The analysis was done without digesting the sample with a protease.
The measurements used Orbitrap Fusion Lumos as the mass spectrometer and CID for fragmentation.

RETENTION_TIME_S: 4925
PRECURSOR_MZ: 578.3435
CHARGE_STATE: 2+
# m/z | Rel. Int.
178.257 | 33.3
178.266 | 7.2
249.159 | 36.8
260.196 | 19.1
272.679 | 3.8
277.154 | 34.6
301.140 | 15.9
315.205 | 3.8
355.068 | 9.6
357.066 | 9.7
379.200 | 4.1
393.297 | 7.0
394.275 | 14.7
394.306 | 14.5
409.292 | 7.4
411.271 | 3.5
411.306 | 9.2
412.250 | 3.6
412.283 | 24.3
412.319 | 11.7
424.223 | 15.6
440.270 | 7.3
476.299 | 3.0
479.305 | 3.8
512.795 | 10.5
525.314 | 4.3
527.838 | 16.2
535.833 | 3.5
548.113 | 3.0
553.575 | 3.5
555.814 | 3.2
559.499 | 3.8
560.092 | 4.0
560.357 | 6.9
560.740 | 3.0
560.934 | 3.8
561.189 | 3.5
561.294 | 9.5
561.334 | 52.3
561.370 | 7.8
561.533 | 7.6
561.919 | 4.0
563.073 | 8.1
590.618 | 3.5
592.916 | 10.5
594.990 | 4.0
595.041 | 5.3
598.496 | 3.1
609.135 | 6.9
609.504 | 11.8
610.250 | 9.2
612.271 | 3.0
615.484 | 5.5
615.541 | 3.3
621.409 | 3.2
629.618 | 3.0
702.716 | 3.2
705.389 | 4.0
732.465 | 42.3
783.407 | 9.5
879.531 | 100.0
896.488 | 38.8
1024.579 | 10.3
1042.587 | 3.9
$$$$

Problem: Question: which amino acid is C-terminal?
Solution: L/I (leucine or isoleucine).

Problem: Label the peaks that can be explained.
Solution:
  249.159 a2
  260.196 y2
  277.154 b2
  424.223 b3
  440.270 y7++
  512.795 b8++
  732.465 y6
  783.407 b6
  879.531 y7
  896.488 b7
  1024.579 b8
  1042.587 y8

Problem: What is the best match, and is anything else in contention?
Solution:
1. IYFPYVLKI - 99%

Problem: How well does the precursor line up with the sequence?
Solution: Error in ppm: -1.3 (calculated m/z 578.3443).

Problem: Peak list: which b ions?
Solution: b2, b3, b6, b7 and b8.

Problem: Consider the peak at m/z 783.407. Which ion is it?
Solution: At m/z 783.407 the ion is b6, which denotes the first 6 residues (IYFPYV), charge 1+.

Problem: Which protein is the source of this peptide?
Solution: Very-long-chain (3R)-3-hydroxyacyl-CoA dehydratase 4 (HACD4, Q5VWC8), residues 190 to 198.